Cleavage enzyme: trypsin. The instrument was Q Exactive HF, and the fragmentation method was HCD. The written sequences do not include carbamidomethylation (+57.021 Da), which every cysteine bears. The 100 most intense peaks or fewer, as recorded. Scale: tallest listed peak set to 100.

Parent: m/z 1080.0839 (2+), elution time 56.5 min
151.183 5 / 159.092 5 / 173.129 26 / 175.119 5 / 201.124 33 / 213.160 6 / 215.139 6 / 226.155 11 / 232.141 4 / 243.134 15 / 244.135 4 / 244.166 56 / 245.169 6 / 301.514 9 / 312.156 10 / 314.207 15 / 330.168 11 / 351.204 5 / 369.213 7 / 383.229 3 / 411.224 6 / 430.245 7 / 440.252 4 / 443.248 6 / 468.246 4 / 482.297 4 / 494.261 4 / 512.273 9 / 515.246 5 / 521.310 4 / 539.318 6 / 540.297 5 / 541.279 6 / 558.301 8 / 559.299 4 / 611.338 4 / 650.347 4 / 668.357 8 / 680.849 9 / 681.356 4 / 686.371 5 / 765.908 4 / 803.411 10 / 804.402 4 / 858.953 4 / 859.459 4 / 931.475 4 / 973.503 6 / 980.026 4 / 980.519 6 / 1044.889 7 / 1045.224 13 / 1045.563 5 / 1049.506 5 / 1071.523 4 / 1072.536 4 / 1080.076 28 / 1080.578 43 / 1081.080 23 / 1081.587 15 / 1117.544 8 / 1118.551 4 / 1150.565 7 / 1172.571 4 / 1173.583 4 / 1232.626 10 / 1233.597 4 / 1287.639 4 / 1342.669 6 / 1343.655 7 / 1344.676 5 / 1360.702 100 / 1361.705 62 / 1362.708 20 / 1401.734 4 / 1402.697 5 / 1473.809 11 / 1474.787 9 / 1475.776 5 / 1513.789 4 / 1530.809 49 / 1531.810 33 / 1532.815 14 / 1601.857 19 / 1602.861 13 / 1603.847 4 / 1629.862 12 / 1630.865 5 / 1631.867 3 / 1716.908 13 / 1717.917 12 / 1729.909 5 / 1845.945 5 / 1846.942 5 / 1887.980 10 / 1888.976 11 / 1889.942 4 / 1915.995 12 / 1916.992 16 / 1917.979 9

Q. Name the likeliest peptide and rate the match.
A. TVLESVGLPLTYRGDQWPK
P(correct): 0.99
Alternatives: none in contention

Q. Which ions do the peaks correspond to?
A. [(1360.702, "y_11"), (1361.705, "y_11 isotope"), (244.166, "y_2"), (1530.809, "y_13"), (1080.578, "precursor++ isotope"), (201.124, "b_2"), (1531.810, "y_13 isotope"), (1080.076, "precursor++"), (173.129, "a_2"), (1081.080, "precursor++ 2nd isotope"), (1362.708, "y_11 2nd isotope"), (1601.857, "b_15"), (1916.992, "b_17 isotope"), (243.134, "int. LE"), (1081.587, "precursor++ 3rd isotope"), (314.207, "b_3"), (1532.815, "y_13 2nd isotope"), (1716.908, "y_15"), (1602.861, "b_15 isotope"), (1915.995, "b_17"), (1717.917, "y_15 isotope"), (1629.862, "y_14"), (330.168, "int. LES"), (226.155, "y_2-H2O"), (312.156, "int. LES-H2O"), (680.849, "y_11++"), (1917.979, "b_17 2nd isotope"), (512.273, "b_5-H2O"), (558.301, "y_4"), (668.357, "b_7-H2O"), (1150.565, "y_9"), (430.245, "y_3"), (1343.655, "y_11-NH3"), (541.279, "y_4-NH3"), (245.169, "y_2 isotope"), (443.248, "b_4"), (213.160, "int. VL"), (215.139, "int. LT"), (1845.945, "y_16"), (1729.909, "b_16"), (686.371, "b_7"), (1846.942, "y_16 isotope"), (1630.865, "y_14 isotope"), (159.092, "immonium W"), (540.297, "y_4-H2O"), (1049.506, "y_8"), (244.135, "int. LE isotope"), (681.356, "y_11++ isotope"), (765.908, "y_13++"), (1513.789, "y_13-NH3"), (611.338, "b_6-H2O"), (859.459, "y_15++ isotope"), (980.026, "y_17++"), (858.953, "y_15++"), (1631.867, "y_14 2nd isotope")]

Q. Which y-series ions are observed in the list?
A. y2, y3, y4, y8, y9, y11, y13, y14, y15, y16 and y17.